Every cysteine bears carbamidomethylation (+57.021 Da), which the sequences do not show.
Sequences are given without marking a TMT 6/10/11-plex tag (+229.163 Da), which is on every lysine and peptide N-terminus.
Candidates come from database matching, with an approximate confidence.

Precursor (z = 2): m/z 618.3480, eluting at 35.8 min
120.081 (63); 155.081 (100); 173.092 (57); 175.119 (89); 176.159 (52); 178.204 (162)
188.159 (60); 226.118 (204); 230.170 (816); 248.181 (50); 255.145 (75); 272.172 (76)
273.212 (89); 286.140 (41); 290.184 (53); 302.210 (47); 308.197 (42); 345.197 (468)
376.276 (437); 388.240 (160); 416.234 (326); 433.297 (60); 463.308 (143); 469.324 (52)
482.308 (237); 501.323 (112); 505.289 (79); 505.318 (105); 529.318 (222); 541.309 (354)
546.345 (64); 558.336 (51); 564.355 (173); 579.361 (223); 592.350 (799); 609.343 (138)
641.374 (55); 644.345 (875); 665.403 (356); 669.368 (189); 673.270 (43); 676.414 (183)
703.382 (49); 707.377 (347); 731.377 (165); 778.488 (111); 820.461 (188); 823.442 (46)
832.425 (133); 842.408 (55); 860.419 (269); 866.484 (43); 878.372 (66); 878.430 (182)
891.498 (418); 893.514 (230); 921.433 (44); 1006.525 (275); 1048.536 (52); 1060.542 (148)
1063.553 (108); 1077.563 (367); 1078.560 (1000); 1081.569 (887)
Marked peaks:
376.276  y(1)
505.318  y(2)
592.350  y(3)
707.377  y(4)
820.461  y(5)
891.498  y(6)
345.197  b(1)
416.234  b(2)
529.318  b(3)
644.345  b(4)
731.377  b(5)
860.419  b(6)
842.408  b(6)-18
388.240  a(2)
501.323  a(3)
703.382  a(5)
832.425  a(6)
609.343  precursor-18^2+
230.170  intact tag
Best candidate: DALDSEK [99%]
Molecular formula: C47[13C]8H92N10[15N]2O19 | Precursor error: +0.3 ppm | Bonds covered: 6 of 6 | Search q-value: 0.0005 | Organism: Mus musculus | Observed mass: 1234.681 Da

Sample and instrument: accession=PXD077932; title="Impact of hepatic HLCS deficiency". Sample source (organism): Mus musculus. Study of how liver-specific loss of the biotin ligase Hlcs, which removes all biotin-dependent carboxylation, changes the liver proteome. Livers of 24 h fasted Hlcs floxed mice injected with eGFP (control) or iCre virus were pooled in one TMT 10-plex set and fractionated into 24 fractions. Conditions of this sample: run type: fraction series; material: liver; genotype: Hlcs floxed; time: 24 h fasted; tmt mix: eGFP-injected control and iCre-injected Hlcs liver knockout; fraction: 22. The digesting enzyme was trypsin. These are HCD spectra acquired on Orbitrap Fusion Lumos.